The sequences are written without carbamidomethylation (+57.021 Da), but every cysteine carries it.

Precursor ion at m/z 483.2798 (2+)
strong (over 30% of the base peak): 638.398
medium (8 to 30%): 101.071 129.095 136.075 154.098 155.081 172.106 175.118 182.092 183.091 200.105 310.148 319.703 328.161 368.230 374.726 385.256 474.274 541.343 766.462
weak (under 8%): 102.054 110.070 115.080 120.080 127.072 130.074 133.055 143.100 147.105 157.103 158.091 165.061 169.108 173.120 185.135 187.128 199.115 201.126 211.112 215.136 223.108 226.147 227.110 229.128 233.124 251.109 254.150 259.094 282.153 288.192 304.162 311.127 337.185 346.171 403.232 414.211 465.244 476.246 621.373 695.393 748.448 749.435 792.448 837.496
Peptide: QAQPGVPLR
Confidence in the match: 99%
Theoretical neutral mass: 964.5454 Da
Intensity explained: 63%
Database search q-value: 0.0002
From protein: Mucin-5B (MUC5B, Q9HC84)
Termini: one end was not made by the enzyme
Residues whose order the peaks leave open: G5-V6, P7-L8
Marked peaks: 101.071 [a1], 155.081 [internal PG], 158.091 [y1-NH3], 172.106 [a2], 175.118 [y1], 182.092 [b2-H2O], 200.105 [b2], 254.150 [internal PGV], 310.148 [b3-H2O], 319.703 [y6++], 328.161 [b3], 368.230 [y3-NH3], 385.256 [y3], 474.274 [precursor-H2O++], 541.343 [y5], 621.373 [y6-NH3], 638.398 [y6], 749.435 [y7-NH3], 766.462 [y7], 837.496 [y8]

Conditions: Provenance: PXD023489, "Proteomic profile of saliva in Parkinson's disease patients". Sample: Homo sapiens. Conditions of this sample: material: saliva. Peptides were produced with trypsin as the protease. Recorded on Q Exactive.